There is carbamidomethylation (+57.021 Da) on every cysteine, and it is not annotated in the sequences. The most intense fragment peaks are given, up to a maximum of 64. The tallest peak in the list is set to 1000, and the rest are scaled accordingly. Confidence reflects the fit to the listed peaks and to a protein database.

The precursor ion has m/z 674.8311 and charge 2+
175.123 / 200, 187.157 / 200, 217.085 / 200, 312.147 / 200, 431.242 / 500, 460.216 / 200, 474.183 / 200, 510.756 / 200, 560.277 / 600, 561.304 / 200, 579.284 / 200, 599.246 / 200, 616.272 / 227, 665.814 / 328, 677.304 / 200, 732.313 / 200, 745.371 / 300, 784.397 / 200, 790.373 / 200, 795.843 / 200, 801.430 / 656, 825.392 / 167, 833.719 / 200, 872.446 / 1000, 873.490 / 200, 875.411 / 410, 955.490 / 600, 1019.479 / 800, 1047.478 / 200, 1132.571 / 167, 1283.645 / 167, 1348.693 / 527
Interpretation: DTIM[+15.9949]AQIEQQR (prob. 99%)
Modifications: oxidation on M4
Share of listed intensity explained: 54%
Measured neutral mass: 1347.648 Da
Identified fragments: y1 175.123 | b2 217.085 | b3-H2O 312.147 | y3 431.242 | y4 560.277 | precursor-H2O(2+) 665.814 | y6-NH3 784.397 | y6 801.430 | y7 872.446 | y8-CH4SO 955.490 | y8 1019.479 | y9 1132.571

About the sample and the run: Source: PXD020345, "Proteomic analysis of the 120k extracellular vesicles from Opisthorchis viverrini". The sample originates from Opisthorchis viverrini. The sample: material: 120k extracellular vesicles from adult worm excretory/secretory products; medium: RPMI 1640 with 1% glucose; extract: intravesicular cargo proteins (sonication release); fraction: gel slice 2. Proteins were digested with trypsin. Spectrometer: TripleTOF 6600.